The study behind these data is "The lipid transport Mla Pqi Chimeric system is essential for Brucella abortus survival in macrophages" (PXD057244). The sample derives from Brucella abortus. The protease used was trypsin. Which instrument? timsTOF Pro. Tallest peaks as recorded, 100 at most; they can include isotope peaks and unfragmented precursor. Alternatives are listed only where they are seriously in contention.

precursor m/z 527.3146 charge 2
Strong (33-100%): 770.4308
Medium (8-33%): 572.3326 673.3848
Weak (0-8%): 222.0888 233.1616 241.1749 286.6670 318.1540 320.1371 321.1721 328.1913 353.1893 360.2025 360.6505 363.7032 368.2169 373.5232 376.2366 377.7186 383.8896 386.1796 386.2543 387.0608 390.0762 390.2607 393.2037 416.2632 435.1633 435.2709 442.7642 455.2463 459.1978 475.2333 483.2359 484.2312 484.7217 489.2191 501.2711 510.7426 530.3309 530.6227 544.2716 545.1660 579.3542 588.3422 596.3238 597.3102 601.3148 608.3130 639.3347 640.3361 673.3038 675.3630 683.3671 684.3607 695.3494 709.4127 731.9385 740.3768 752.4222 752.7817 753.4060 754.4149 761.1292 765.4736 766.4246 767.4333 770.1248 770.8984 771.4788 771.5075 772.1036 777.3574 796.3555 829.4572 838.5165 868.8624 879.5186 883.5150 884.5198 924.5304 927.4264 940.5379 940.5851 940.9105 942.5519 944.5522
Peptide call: IGIPTHFIR
Assignment confidence: near certain
Mods: none
Error: +1.5 ppm
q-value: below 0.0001
Protein: Phosphoribosylaminoimidazole-succinocarboxamide synthase (purC, Q57DR3)
Species: Brucella abortus
Measured neutral mass: 1052.615 Da
Order taken from the database: I8-R9
Annotated peaks: 286.6670 = y4++ | 328.1913 = y5-H2O++ | 386.1796 = int(THF) | 435.2709 = y3 | 483.2359 = int(PTHF) | 572.3326 = y4 | 673.3848 = y5 | 752.4222 = y6-H2O | 753.4060 = y6-NH3 | 766.4246 = b7 | 770.4308 = y6 | 883.5150 = y7 | 884.5198 = y7 13C | 940.5379 = y8